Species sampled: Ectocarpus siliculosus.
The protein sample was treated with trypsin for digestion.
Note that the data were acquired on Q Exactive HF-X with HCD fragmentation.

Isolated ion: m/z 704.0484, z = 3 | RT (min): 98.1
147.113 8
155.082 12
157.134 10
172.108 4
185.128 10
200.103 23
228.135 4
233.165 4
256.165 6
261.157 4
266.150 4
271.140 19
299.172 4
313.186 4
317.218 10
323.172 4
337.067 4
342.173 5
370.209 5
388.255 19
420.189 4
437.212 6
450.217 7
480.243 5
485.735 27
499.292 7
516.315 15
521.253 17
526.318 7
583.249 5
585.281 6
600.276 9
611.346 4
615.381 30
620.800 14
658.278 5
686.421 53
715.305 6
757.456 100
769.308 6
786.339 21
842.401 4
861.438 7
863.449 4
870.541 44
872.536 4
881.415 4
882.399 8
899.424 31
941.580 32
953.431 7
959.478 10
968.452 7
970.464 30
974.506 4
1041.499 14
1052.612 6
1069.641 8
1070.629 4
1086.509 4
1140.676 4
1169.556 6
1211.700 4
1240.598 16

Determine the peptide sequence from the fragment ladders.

Taking the precursor at m/z 704.0484 with its charge of 3+, we get a neutral mass of 2109.123 Da.

y series, read from the C-terminus, beginning at water plus a proton (19.018):
y1 147.113: +128.095 = K
y3 317.218: +170.105 = perhaps A + V, or G + L/I (order unknown)
y4 388.255: +71.037 = A
y5 516.315: +128.060 = Q
y6 615.381: +99.066 = V
y7 686.421: +71.040 = A
y8 757.456: +71.035 = A
y9 870.541: +113.085 = L/I
y10 941.580: +71.039 = A
y11 1069.641: +128.061 = Q
y12 1140.676: +71.035 = A
y13 1211.700: +71.024 = A
From the last y ion to the intact peptide (MH+): 898.43 = a gap of unknown composition

b ladder from the N-terminus, baseline proton = 1.007:
b2 155.082: +154.075 = perhaps G + P (order unknown)
b4 323.172: +168.090 = perhaps A + P (order unknown)
b5 437.212: +114.040 = N
b6 600.276: +163.064 = Y
b7 715.305: +115.029 = D
b8 786.339: +71.034 = A
b9 899.424: +113.085 = L/I
b10 970.464: +71.040 = A
b11 1041.499: +71.035 = A
b12 1169.556: +128.057 = Q
b13 1240.598: +71.042 = A

Putting the steps together: <154.075><168.090>NYDALAAQALAAVQA<170.105>K. This is not a full sequence. Mass does not tell L from I, so L stands for either.

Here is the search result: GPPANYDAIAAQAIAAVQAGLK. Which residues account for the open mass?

154.075: GP, 154.074 by calculation
168.090: PA, 168.090 by calculation
170.105: GL, 170.106 by calculation
Calculated mass 2109.122 Da; observed 2109.123 Da.

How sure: near certain, 98%
Ion assignments: 147.113 y1 | 317.218 y3 | 388.255 y4 | 516.315 y5 | 615.381 y6 | 686.421 y7 | 757.456 y8 | 870.541 y9 | 941.580 y10 | 1069.641 y11 | 1140.676 y12 | 1211.700 y13 | 155.082 b2 | 323.172 b4 | 437.212 b5 | 600.276 b6 | 715.305 b7 | 786.339 b8 | 899.424 b9 | 970.464 b10 | 1041.499 b11 | 1169.556 b12 | 1240.598 b13 | 499.292 y5-NH3 | 1052.612 y11-NH3 | 420.189 b5-NH3 | 583.249 b6-NH3 | 769.308 b8-NH3 | 881.415 b9-H2O | 882.399 b9-NH3 | 953.431 b10-NH3 | 157.134 internal AI-CO | 172.108 internal AQ-CO | 185.128 internal AI | 200.103 internal AQ | 228.135 internal VQ | 256.165 internal AIA | 266.150 internal PPA | 271.140 internal AAQ | 299.172 internal AVQ | 313.186 internal QAI | 370.209 internal AAVQ